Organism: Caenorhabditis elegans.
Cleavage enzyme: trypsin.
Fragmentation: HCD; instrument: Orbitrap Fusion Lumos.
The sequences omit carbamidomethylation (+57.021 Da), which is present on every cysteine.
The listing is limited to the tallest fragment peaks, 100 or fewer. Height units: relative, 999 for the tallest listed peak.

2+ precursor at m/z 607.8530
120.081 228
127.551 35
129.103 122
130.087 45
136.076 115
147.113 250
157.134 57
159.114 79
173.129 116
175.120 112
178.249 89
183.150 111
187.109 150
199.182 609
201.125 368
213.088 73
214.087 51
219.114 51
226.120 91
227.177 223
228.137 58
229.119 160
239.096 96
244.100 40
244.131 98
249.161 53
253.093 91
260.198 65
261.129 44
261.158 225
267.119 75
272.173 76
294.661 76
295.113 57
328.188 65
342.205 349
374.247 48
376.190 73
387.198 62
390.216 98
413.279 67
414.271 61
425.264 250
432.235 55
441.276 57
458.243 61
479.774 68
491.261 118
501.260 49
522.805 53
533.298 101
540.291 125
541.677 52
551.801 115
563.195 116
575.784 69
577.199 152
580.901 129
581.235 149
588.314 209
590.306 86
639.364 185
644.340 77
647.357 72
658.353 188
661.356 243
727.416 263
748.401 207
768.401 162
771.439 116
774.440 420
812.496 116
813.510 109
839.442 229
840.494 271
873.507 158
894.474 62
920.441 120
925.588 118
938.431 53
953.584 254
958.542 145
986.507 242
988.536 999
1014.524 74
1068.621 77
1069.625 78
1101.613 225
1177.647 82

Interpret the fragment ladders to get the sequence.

In neutral form, the 2+ precursor at m/z 607.8530 has a mass of 1213.691 Da.

Stepping through the y ions from the C-terminus, beginning from water plus a proton (19.018):
y1 147.113: +128.095 = K
y ion 533.298: +386.185 = a gap, not read here
y ion 661.356: +128.058 = Q
y ion 774.440: +113.084 = L/I
y ion 873.507: +99.067 = V
y ion 988.536: +115.029 = D
y ion 1101.613: +113.077 = L/I
MH+ minus the last y ion: 113.09 = L/I

The b ladder begins at 1.007 (a proton) and is read from the N-terminus:
b2 227.177: +226.170 = perhaps L/I + L/I
b3 342.205: +115.028 = D
b4 441.276: +99.071 = V

Sequence with mass gaps: LLDVLQ(386.185 Da)K. Mass does not tell L from I, so L stands for either.

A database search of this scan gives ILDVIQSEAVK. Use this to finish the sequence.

386.185: SEAV, 386.180 by calculation
The peptide's calculated mass is 1213.692 Da.

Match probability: 0.99
Interpreted peaks: [(147.113, "y1"), (533.298, "y5"), (661.356, "y6"), (774.440, "y7"), (873.507, "y8"), (988.536, "y9"), (1101.613, "y10"), (227.177, "b2"), (342.205, "b3"), (441.276, "b4"), (129.103, "y1-H2O"), (130.087, "y1-NH3"), (199.182, "a2"), (413.279, "a4"), (328.188, "internal LDV")]